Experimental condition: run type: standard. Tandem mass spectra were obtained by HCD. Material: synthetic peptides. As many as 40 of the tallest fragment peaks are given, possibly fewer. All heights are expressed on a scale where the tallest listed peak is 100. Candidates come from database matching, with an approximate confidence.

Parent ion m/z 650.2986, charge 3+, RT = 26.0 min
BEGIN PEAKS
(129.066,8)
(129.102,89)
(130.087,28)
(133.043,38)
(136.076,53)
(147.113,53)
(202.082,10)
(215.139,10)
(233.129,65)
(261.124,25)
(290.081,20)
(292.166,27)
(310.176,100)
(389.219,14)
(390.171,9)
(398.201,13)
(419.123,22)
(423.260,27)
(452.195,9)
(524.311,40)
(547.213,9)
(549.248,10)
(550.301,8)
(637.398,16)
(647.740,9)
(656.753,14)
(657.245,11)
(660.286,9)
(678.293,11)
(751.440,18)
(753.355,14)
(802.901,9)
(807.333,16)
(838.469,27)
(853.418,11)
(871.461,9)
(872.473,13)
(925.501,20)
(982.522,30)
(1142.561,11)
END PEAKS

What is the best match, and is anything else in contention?
- PYKC[Carbamidomethyl]EEC[Carbamidomethyl]GSSNLTIYK [99%]

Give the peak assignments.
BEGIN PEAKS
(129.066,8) [n/a]
(129.102,89) [y1-H2O]
(130.087,28) [y1-NH3]
(133.043,38) [immonium C(cam)]
(136.076,53) [immonium Y]
(147.113,53) [y1]
(202.082,10) [int(SN)]
(215.139,10) [int(LT)]
(233.129,65) [a2]
(261.124,25) [b2]
(290.081,20) [int(C[Carbamidomethyl]E)]
(292.166,27) [y2-H2O]
(310.176,100) [y2]
(389.219,14) [b3]
(390.171,9) [n/a]
(398.201,13) [n/a]
(419.123,22) [int(C[Carbamidomethyl]EE)]
(423.260,27) [y3]
(452.195,9) [int(YKC[Carbamidomethyl])]
(524.311,40) [y4]
(547.213,9) [b9-H2O++]
(549.248,10) [b4]
(550.301,8) [n/a]
(637.398,16) [y5]
(647.740,9) [b11-H2O++]
(656.753,14) [b11++]
(657.245,11) [n/a]
(660.286,9) [b5-H2O]
(678.293,11) [b5]
(751.440,18) [y6]
(753.355,14) [n/a]
(802.901,9) [n/a]
(807.333,16) [b6]
(838.469,27) [y7]
(853.418,11) [n/a]
(871.461,9) [n/a]
(872.473,13) [n/a]
(925.501,20) [y8]
(982.522,30) [y9]
(1142.561,11) [y10]
END PEAKS